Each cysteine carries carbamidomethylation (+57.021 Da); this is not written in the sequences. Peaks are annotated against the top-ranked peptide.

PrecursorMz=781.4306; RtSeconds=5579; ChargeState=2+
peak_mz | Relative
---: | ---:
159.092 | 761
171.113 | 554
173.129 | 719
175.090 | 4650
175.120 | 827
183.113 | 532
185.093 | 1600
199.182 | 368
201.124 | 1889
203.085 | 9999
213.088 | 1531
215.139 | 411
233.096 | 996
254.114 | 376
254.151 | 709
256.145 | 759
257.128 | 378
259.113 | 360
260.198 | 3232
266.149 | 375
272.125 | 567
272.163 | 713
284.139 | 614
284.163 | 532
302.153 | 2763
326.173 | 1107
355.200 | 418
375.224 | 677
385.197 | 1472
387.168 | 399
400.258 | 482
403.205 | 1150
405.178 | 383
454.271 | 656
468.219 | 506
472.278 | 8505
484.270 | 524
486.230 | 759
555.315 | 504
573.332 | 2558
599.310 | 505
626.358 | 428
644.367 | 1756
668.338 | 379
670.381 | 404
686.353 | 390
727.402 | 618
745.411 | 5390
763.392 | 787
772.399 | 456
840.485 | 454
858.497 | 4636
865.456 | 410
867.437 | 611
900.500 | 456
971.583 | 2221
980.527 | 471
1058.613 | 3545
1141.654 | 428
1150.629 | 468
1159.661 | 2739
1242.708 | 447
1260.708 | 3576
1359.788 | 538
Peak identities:
- 260.198: y2 +LK
- 375.224: y3 +D
- 472.278: y4 +P
- 573.332: y5 +T
- 644.367: y6 +A
- 745.411: y7 +T
- 858.497: y8 +I
- 971.583: y9 +L
- 1058.613: y10 +S
- 1159.661: y11 +T
- 1260.708: y12 +T
- 1359.788: y13 +V
- 203.085: b2 +MA
- 302.153: b3 +V
- 403.205: b4 +T
- 454.271: y4-18
- 555.315: y5-18
- 626.358: y6-18
- 727.402: y7-18
- 840.485: y8-18
- 1141.654: y11-18
- 1242.708: y12-18
- 686.353: b7-18
- 175.090: a2
- 171.113: internal AV
- 173.129: internal VT-28
- 183.113: internal VT-18
- 185.093: internal PD-28
- 201.124: internal VT
- 213.088: internal PD
- 215.139: internal IT
- 254.151: internal AVT-18
- 272.163: internal AVT
- 326.173: internal PDL
Best match: MAVTTSLITATPDLK - very strong, 99%
Mods: none; Calculated mass: 1560.8433 Da; Precursor mass error: +2.1 ppm; Share of listed intensity explained: 81%; Bonds covered: 12 of 14; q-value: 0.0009; Specificity: one end was not made by the enzyme; Stretches of unproven order: M1-A2, L14-K15

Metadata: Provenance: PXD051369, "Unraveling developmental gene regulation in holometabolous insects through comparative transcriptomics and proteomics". Sample: Bombyx mori. Proteins were subjected to digestion with trypsin. Instrument: Orbitrap Exploris 480 (fragmentation by HCD).